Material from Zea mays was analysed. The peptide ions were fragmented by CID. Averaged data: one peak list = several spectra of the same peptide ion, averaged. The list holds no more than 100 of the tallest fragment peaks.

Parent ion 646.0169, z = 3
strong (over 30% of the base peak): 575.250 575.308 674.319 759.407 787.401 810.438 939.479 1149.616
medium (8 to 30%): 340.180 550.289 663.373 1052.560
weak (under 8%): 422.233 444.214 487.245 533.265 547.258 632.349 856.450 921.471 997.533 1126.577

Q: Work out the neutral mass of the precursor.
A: The value is 1935.029 Da, the product of (m/z − 1.00728) and 3.

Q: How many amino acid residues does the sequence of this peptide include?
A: Residues: 16.

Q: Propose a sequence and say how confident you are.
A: RAESMVLPLEFLQQFK, probability 0.99

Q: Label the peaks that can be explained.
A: 340.180 (PLE internal) | 422.233 (y3) | 444.214 (b4) | 487.245 (PLEF internal) | 533.265 (y4-NH3) | 547.258 (a5) | 550.289 (y4) | 575.250 (b5) | 575.308 (y9(2+)) | 663.373 (y5) | 674.319 (b6) | 759.407 (a7) | 787.401 (b7) | 810.438 (y6) | 921.471 (y7-H2O) | 939.479 (y7) | 997.533 (b9) | 1052.560 (y8) | 1126.577 (b10) | 1149.616 (y9)

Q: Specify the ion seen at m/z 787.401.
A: m/z 787.401 is due to b7, that is, the first 7 residues (RAESMVL), charge 1+.

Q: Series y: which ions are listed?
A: y3, y4, y5, y6, y7, y8 and y9.

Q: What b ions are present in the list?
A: b4, b5, b6, b7, b9 and b10.